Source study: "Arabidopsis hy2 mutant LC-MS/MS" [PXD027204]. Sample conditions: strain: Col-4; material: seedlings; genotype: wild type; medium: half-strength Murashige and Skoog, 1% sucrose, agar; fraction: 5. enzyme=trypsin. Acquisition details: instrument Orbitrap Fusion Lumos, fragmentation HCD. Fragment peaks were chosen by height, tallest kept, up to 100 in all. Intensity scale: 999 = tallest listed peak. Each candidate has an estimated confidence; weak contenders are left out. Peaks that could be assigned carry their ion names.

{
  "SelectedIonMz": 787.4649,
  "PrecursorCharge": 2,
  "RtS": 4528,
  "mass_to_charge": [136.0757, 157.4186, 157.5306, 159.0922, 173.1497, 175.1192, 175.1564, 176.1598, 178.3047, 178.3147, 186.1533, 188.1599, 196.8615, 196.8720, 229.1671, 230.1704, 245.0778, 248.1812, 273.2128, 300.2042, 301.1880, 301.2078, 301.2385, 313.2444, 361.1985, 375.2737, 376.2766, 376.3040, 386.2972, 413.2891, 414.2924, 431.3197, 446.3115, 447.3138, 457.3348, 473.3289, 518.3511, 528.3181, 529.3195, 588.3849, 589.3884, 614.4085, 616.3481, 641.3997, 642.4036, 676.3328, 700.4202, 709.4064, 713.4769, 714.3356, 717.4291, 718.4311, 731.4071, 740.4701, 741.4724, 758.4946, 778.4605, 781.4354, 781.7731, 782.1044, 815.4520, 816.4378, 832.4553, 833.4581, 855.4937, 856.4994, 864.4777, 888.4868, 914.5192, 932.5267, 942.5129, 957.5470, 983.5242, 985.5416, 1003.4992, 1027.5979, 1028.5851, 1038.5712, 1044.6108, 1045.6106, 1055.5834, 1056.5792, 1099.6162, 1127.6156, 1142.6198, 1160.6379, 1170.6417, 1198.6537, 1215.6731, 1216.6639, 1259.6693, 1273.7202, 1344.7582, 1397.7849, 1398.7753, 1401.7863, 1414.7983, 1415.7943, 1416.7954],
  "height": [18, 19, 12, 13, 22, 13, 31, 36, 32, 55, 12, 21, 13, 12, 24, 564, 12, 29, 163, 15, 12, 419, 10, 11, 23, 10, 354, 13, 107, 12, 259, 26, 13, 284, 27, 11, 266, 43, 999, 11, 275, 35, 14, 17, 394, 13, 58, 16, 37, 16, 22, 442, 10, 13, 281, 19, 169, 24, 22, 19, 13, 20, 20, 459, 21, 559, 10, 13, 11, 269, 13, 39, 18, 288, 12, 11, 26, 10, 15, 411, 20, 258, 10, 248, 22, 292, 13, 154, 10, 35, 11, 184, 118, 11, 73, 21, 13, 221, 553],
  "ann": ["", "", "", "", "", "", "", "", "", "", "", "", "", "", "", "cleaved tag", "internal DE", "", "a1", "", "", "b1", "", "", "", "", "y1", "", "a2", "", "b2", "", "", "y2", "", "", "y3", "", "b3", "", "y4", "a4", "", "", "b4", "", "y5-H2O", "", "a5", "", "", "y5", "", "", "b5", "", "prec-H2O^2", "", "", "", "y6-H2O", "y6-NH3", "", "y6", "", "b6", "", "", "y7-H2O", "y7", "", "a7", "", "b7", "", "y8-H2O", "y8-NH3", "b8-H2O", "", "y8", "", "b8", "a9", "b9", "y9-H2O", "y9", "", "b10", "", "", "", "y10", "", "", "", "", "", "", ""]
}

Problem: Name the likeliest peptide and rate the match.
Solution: (tmt)-AIDLVDEAAAK(tmt)
Reliability: very strong

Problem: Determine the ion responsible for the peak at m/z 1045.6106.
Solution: The ion y8 accounts for m/z 1045.6106: the last 8 residues (LVDEAAAK), charge 1+.